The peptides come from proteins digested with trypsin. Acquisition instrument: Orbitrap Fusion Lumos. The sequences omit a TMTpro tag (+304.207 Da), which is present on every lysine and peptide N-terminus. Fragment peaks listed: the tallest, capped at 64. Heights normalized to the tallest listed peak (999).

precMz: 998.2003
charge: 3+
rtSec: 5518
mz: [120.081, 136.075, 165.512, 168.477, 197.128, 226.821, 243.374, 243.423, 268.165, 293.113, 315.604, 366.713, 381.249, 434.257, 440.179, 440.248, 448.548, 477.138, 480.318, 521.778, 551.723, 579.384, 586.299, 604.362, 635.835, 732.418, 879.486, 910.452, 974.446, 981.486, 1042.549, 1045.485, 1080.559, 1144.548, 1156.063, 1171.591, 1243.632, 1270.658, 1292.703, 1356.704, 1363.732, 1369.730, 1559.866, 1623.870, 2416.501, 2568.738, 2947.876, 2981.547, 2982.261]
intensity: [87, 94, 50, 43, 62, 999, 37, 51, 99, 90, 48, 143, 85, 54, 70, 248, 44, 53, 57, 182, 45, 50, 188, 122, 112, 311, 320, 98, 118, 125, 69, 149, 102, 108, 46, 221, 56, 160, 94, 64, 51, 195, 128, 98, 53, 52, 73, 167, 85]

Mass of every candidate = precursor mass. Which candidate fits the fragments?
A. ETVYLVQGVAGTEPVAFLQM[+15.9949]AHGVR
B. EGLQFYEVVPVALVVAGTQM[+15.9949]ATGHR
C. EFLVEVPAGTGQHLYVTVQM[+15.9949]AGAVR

Answer: B
A count of matched b and y ions gives 1 for A, 14 for B and 1 for C.

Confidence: 0.99
Peak identities: y9 at 974.446, y10 at 1045.485, y11 at 1144.548, y12 at 1243.632, y13 at 1356.704, y16 at 1623.870, b1 at 434.257, b3 at 604.362, b4 at 732.418, b5 at 879.486, b6 at 1042.549, b7 at 1171.591, b8 at 1270.658, b9 at 1369.730, y9-CH4SO at 910.452, y10-CH4SO at 981.486, y11-CH4SO at 1080.559, y13-CH4SO at 1292.703, y16-CH4SO at 1559.866, PVA internal at 268.165, PVAL internal at 381.249, FYE internal at 440.179, PVALV internal at 480.318, PVALVV internal at 579.384, immonium F at 120.081, immonium Y at 136.075